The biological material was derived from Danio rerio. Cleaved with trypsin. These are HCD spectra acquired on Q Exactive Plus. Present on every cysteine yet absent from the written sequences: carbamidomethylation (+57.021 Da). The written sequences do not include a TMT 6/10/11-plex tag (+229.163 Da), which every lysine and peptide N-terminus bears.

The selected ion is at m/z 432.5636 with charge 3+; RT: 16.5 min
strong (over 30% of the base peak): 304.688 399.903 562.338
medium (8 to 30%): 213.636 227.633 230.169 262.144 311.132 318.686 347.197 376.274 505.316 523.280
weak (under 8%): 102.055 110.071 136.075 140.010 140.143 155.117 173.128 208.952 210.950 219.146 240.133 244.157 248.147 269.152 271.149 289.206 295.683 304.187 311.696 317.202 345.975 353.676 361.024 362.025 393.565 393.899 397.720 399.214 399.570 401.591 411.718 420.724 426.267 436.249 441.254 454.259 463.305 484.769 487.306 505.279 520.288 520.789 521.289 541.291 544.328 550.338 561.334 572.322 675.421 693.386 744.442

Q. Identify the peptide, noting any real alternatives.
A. SHS(ph)LGEK (confident)

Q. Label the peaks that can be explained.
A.
376.27	y1
505.32	y2
562.34	y3
675.42	y4
317.20	b1
454.26	b2
227.63	b2 2+
311.13	b3 2+
487.31	y2-H2O
244.16	y2-H2O 2+
544.33	y3-H2O
744.44	y5-H3PO4
441.25	y6-H3PO4 2+
436.25	b2-H2O
523.28	b3-H3PO4
262.14	b3-H3PO4 2+
318.69	b4-H3PO4 2+
693.39	b5-H3PO4
347.20	b5-H3PO4 2+
411.72	b6-H3PO4 2+
289.21	a1
426.27	a2
399.90	prec-H3PO4 3+
102.06	E immonium
110.07	H immonium
230.17	intact tag

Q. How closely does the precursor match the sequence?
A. The deviation from the calculated m/z of 432.5635 is +0.1 ppm.

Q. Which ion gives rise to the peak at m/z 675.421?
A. Ion: y4. m/z: 675.421. Corresponds to the last 4 residues (LGEK), charge 1+.